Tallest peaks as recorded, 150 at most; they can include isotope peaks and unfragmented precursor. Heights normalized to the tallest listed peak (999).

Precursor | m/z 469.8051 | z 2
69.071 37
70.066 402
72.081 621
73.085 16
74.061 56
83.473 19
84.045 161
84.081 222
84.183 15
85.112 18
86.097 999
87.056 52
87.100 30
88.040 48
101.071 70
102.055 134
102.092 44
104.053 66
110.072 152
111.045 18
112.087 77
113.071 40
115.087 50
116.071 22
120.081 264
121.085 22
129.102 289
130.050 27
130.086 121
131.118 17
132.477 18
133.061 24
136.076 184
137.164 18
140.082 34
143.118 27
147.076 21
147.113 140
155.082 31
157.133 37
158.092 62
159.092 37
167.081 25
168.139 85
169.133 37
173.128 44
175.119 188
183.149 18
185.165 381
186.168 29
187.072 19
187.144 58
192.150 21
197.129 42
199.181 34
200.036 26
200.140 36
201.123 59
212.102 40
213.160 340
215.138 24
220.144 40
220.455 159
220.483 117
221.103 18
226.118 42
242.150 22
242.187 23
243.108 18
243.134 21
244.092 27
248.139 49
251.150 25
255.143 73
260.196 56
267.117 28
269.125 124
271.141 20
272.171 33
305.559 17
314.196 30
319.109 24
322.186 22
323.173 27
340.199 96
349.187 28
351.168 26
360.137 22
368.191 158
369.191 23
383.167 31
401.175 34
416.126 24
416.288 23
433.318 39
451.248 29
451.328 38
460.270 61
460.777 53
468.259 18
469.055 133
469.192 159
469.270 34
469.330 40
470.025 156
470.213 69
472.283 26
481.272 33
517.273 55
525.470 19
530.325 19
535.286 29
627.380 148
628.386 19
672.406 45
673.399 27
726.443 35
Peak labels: 147.11 y1, 260.20 y2, 416.29 y4, 530.33 y5, 627.38 y6, 314.20 y6(2+), 726.44 y7, 213.16 b2, 129.10 y1-H2O, 130.09 y1-NH3, 242.19 y2-H2O, 185.17 a2, 169.13 internal VP-CO, 197.13 internal VP, 212.10 internal PN, 269.13 internal PNG, 271.14 internal NGV, 368.19 internal VPNG, 70.07 Imm-P, 72.08 Imm-V, 84.08 Imm-K-NH3, 86.10 Imm-L/I, 87.06 Imm-N, 73.09 Imm-V isotope, 87.10 Imm-L/I isotope, 186.17 a2 isotope, 369.19 internal VPNG isotope, 628.39 y6 isotope
Top candidate: VLVPNGVIK
How sure: secure
Share of listed intensity explained: 49% | Bond coverage: 6 of 8 | Taxon: Plasmodium falciparum

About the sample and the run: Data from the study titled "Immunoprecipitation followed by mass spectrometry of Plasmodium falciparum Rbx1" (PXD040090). organism=Plasmodium falciparum 3D7. Interaction partners of the Plasmodium falciparum RING-box protein Rbx1 were identified by Myc-Trap immunoprecipitation from parasites episomally expressing myc-tagged PfRbx1. Wild type D10 parasites processed the same way served as the control, with three experiments each. Recorded for this sample: genotype: episomal PfRbx1-myc expression; treatment: Myc-Trap immunoprecipitation; extract: anti-Myc immunoprecipitate eluate. Proteins were digested with trypsin. The spectra come from Q Exactive HF, and fragmentation was by HCD.